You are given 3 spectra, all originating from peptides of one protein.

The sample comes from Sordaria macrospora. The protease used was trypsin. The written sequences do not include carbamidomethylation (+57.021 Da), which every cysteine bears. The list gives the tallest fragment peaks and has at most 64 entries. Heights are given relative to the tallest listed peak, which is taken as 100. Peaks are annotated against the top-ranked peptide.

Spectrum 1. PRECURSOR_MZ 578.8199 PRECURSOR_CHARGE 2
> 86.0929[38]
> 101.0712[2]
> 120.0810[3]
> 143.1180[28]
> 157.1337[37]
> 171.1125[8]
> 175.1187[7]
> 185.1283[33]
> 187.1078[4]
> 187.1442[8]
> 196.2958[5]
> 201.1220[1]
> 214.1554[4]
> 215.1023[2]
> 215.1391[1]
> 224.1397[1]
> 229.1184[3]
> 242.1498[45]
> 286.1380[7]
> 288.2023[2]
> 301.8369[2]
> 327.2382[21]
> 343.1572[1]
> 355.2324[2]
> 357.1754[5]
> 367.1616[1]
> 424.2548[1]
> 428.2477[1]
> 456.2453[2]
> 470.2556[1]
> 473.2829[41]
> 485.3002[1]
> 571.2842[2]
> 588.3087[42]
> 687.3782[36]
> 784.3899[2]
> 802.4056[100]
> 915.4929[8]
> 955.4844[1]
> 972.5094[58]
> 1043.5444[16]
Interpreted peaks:
175.1187,y1
288.2023,y2
473.2829,y4
588.3087,y5
687.3782,y6
802.4056,y7
915.4929,y8
972.5094,y9
1043.5444,y10
185.1283,b2
242.1498,b3
355.2324,b4
470.2556,b5
571.2842,y5-NH3
784.3899,y7-H2O
955.4844,y9-NH3
224.1397,b3-H2O
157.1337,a2
214.1554,a3
327.2382,a4
143.1180,GI-CO internal
171.1125,GI internal
187.1078,DV-CO internal
201.1220,ID-CO internal
215.1023,DV internal
229.1184,ID internal
286.1380,GID internal
357.1754,AGID internal
101.0712,Q immonium
Likeliest peptide: LAGIDVDGQLR
Conf.: firm, 99%

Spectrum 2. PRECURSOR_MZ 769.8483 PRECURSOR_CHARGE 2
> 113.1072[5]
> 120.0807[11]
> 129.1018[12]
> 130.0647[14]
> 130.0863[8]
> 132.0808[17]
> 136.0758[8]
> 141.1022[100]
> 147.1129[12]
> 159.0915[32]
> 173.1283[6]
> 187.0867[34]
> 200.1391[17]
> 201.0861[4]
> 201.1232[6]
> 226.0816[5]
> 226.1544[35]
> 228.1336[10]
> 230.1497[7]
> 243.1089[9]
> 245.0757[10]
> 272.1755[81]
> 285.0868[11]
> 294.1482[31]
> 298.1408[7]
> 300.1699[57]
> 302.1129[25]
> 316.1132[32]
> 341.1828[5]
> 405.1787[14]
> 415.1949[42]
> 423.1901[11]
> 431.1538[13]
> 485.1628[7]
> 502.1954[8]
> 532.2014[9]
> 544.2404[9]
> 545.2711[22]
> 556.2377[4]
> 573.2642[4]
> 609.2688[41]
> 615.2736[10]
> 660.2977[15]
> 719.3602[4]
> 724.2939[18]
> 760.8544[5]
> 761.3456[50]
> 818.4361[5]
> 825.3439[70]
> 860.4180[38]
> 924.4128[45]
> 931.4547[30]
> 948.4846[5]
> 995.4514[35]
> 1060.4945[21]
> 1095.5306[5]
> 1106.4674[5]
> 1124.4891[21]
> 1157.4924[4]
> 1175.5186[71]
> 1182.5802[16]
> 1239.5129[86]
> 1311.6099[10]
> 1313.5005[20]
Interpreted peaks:
147.1129,y1
294.1482,y2
423.1901,y3
609.2688,y4
724.2939,y5
825.3439,y6
924.4128,y7
995.4514,y8
1124.4891,y9
1239.5129,y10
300.1699,b2
415.1949,b3
544.2404,b4
615.2736,b5
129.1018,y1-H2O
130.0863,y1-NH3
230.1497,y2-CH4SO
405.1787,y3-H2O
545.2711,y4-CH4SO
660.2977,y5-CH4SO
761.3456,y6-CH4SO
860.4180,y7-CH4SO
931.4547,y8-CH4SO
1060.4945,y9-CH4SO
1106.4674,y9-H2O
1175.5186,y10-CH4SO
272.1755,a2
173.1283,VT-CO internal
201.0861,EA internal
201.1232,VT internal
245.0757,DE internal
302.1129,WD internal
316.1132,DEA internal
431.1538,WDE internal
502.1954,WDEA internal
532.2014,TDWE internal
159.0915,W immonium
Likeliest peptide: LWDEAVTDWEM[Oxidation]K
Conf.: firm, 99%

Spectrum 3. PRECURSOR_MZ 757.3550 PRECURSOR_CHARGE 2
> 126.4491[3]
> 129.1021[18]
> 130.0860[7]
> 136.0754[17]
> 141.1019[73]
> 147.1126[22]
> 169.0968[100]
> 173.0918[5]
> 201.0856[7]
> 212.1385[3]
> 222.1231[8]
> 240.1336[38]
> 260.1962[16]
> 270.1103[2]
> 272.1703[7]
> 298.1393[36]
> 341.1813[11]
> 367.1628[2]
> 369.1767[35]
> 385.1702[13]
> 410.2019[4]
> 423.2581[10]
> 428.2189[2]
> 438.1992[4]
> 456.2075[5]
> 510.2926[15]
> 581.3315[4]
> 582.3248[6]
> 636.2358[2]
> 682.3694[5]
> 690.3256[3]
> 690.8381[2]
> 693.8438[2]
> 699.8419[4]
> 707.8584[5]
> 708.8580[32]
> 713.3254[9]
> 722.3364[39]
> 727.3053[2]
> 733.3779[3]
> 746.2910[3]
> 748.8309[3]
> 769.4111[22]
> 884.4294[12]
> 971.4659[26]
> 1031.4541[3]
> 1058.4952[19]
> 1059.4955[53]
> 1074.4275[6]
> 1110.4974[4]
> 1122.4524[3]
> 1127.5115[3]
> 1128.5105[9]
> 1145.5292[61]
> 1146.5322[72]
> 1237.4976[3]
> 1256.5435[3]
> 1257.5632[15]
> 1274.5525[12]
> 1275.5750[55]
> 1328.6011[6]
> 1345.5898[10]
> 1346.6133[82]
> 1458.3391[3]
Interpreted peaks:
147.1126,y1
260.1962,y2
423.2581,y3
510.2926,y4
581.3315,y5
682.3694,y6
769.4111,y7
884.4294,y8
971.4659,y9
1058.4952,y10
1145.5292,y11
169.0968,b2
240.1336,b3
369.1767,b4
456.2075,b5
129.1021,y1-H2O
130.0860,y1-NH3
1127.5115,y11-H2O
1128.5105,y11-NH3
713.3254,y14-NH3^2
222.1231,b3-H2O
438.1992,b5-H2O
141.1019,a2
212.1385,a3
341.1813,a4
748.8309,prec-NH3^2
173.0918,TA internal
201.0856,AE internal
298.1393,PAE internal
385.1702,PAES internal
136.0754,Y immonium
1146.5322,y11 iso1
Likeliest peptide: APAESSSDSTASYLK
Conf.: firm, 99%

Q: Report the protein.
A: Glutamine synthetase (SMACR_05987, A0A8S8ZW67).

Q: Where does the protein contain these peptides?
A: LAGIDVDGQLR (7-17), APAESSSDSTASYLK (135-149), LWDEAVTDWEMK (446-457).

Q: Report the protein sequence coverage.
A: The covered part amounts to 38 of 463 residues (8%).